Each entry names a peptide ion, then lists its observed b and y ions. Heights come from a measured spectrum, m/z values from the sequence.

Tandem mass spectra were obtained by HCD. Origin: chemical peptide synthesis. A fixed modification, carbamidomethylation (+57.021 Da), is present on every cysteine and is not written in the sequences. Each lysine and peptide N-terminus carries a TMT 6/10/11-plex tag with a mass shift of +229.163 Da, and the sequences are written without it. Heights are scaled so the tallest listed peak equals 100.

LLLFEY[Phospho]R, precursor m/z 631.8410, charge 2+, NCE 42
175.119 65 y1
343.254 87 b1
418.149 100 y2
456.338 90 b2
547.191 10 y3
569.422 83 b3
694.260 19 y4
716.491 29 b4
807.344 22 y5
845.533 23 b5
920.428 27 y6

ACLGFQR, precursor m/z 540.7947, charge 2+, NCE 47
175.119 87 y1
301.207 42 b1
303.178 11 y2
461.238 100 b2
507.267 13 y4
574.322 29 b3
620.352 11 y5
631.344 80 b4
778.412 7 b5
780.382 10 y6

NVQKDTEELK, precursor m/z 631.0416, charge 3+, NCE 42
344.213 73 b1
374.226 10 y4++
376.276 100 y1
443.282 36 b2
464.803 3 b4++
489.360 36 y2
522.316 64 b5++
571.340 27 b3
572.840 8 b6++
618.402 31 y3
637.361 24 b7++
660.892 8 y7++
701.883 30 b8++
724.922 11 y8++
747.445 16 y4
758.425 9 b9++
774.456 18 y9++
848.493 44 y5
963.520 19 y6
1043.625 8 b5
1273.715 6 b7